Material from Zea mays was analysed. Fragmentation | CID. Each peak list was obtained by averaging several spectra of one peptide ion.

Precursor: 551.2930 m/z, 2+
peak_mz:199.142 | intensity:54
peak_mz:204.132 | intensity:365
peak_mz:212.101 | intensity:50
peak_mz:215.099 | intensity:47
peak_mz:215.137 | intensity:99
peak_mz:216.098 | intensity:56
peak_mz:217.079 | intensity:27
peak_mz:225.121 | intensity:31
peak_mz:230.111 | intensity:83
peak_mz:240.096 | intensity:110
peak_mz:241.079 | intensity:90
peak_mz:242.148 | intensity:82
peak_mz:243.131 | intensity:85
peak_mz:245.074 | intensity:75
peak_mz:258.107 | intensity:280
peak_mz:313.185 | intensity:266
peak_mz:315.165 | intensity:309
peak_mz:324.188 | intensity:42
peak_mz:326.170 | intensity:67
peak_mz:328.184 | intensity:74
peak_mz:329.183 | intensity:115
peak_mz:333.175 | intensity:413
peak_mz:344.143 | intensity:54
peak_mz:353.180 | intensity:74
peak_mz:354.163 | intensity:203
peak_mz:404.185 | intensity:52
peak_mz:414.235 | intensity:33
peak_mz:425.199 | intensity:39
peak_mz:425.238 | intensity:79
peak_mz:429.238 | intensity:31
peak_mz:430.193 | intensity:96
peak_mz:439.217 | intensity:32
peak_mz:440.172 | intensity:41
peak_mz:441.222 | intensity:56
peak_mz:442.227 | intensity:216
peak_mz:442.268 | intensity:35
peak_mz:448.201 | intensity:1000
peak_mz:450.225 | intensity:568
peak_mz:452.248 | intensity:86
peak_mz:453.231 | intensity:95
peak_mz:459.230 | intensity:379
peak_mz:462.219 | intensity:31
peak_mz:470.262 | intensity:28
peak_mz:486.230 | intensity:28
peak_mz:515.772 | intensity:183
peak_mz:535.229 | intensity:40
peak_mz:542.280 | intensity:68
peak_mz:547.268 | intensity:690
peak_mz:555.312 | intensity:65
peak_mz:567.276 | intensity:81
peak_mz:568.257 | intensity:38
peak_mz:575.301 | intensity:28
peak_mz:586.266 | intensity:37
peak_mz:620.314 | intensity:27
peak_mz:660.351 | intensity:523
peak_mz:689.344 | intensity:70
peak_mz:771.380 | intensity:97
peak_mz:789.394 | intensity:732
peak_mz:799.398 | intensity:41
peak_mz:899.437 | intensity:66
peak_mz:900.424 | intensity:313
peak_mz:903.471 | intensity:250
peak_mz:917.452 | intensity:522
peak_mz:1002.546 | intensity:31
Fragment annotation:
m/z 204.132: y2+
m/z 333.175: y3+
m/z 448.201: y4+
m/z 547.268: y5+
m/z 660.351: y6+
m/z 789.394: y7+
m/z 917.452: y8+
m/z 459.230: y8++
m/z 515.772: y9++
m/z 313.185: b3+
m/z 442.227: b4+
m/z 555.312: b5+
m/z 315.165: y3-H2O+
m/z 430.193: y4-H2O+
m/z 771.380: y7-H2O+
m/z 899.437: y8-H2O+
m/z 900.424: y8-NH3+
m/z 450.225: y8-H2O++
m/z 425.199: b4-NH3+
m/z 414.235: a4+
m/z 542.280: precursor-H2O++
m/z 215.099: internal VD
m/z 215.137: internal EL-CO
m/z 217.079: internal DE-CO
m/z 225.121: internal EL-H2O
m/z 230.111: internal QE-CO
m/z 240.096: internal QE-H2O
m/z 242.148: internal LQ
m/z 243.131: internal EL
m/z 245.074: internal DE
m/z 258.107: internal QE
m/z 328.184: internal LVD
m/z 344.143: internal VDE
m/z 470.262: internal QELV
Best match: ALQELVDEGK, 99%
Mods: none | Formula: C47H80N12O18 | Calculated mass: 1100.5714 Da